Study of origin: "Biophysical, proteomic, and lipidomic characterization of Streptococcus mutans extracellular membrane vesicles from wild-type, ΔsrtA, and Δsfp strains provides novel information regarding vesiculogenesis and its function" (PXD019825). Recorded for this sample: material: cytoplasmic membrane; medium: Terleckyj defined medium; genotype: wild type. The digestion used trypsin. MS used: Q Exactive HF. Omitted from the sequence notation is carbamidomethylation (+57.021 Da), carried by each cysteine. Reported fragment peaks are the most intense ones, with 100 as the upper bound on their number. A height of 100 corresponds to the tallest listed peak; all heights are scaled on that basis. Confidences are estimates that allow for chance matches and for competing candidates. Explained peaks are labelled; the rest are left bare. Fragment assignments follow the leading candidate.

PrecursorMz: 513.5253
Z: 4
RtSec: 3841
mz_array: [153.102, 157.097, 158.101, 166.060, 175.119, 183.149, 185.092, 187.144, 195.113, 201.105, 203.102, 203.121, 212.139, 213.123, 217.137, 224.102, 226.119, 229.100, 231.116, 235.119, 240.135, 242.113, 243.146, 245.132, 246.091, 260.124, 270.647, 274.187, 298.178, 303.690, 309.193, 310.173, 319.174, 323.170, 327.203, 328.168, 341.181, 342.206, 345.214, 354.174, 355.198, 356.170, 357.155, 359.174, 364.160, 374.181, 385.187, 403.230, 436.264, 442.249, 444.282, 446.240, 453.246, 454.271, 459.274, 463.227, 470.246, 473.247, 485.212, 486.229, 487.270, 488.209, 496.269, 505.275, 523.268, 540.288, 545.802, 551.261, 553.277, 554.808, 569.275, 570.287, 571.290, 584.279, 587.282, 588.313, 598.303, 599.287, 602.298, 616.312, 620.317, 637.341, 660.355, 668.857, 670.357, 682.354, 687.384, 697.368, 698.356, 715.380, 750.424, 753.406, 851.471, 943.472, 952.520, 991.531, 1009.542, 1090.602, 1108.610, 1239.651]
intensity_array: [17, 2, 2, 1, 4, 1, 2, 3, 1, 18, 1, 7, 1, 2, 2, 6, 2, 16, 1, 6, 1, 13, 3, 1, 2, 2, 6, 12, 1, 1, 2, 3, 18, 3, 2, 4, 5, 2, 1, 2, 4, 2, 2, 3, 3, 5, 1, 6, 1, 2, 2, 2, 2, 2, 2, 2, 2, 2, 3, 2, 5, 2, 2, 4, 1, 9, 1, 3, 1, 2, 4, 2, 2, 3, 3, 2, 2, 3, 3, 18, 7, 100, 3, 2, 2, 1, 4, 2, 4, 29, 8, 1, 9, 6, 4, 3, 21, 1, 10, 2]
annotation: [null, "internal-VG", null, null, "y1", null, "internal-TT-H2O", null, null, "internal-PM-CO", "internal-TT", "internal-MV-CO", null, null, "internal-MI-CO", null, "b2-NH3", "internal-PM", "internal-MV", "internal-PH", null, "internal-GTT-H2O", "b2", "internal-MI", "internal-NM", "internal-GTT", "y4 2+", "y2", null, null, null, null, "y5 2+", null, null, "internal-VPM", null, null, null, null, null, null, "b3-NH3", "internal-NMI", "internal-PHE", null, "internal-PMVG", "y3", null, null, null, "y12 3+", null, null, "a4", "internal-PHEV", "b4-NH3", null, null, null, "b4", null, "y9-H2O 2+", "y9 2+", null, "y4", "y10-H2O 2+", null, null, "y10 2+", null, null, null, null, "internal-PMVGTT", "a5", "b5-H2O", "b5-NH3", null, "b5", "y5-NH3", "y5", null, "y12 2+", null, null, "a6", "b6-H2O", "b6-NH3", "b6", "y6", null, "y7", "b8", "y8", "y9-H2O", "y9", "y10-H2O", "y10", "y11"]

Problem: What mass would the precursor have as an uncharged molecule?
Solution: By the relation M = (m/z − 1.00728) × 4, M is 2050.072 Da.

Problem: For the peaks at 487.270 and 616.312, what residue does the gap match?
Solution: Gap: 129.042 | Match: glutamate (E) | Residue mass: 129.043

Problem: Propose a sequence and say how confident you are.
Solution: KNMIEVPMVGTTIPHEVR
Reliability: firm

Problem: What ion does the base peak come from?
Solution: For m/z 637.341, the assignment is y5: the last 5 residues (PHEVR), charge 1+.

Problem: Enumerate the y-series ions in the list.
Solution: y1, y2, y3, y4, y5, y6, y7, y8, y9, y10, y11 and y12.